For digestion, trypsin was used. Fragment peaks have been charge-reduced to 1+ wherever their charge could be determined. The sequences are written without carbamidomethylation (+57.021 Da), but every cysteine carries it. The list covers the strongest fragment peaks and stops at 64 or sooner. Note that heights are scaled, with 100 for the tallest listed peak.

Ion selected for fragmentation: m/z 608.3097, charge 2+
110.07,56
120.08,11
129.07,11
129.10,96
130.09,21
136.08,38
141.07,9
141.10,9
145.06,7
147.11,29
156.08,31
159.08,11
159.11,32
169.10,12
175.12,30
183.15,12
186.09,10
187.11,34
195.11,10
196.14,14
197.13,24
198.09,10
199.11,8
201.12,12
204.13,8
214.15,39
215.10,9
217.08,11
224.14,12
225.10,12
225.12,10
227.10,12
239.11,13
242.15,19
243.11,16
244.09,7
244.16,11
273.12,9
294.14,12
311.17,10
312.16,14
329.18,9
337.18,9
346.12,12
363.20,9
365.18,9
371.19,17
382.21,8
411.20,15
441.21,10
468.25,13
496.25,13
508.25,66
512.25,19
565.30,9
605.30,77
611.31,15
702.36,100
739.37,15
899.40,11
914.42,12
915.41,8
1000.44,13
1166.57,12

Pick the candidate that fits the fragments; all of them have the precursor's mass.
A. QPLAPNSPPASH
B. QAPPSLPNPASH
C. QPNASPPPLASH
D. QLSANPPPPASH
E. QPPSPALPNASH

D, sequence QLSANPPPPASH. The matched b and y ions number 4 for A, 3 for B, 4 for C, 9 for D and 2 for E.

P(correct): 0.99
Ions assigned: 110.07: immonium H; 141.07: int(SA-H2O); 141.10: int(PA-CO); 156.08: y_1; 159.08: int(SA); 169.10: int(PA); 186.09: int(AN); 195.11: int(PP); 201.12: int(LS); 214.15: a_2; 224.14: b_2-H2O; 225.10: y_2-H2O; 225.12: b_2-NH3; 242.15: b_2; 243.11: y_2; 273.12: int(SAN); 311.17: b_3-H2O; 312.16: b_3-NH3; 329.18: b_3; 363.20: int(PPPA); 382.21: b_4-H2O; 411.20: y_4; 496.25: b_5-H2O; 508.25: y_5; 605.30: y_6; 611.31: b_6; 702.36: y_7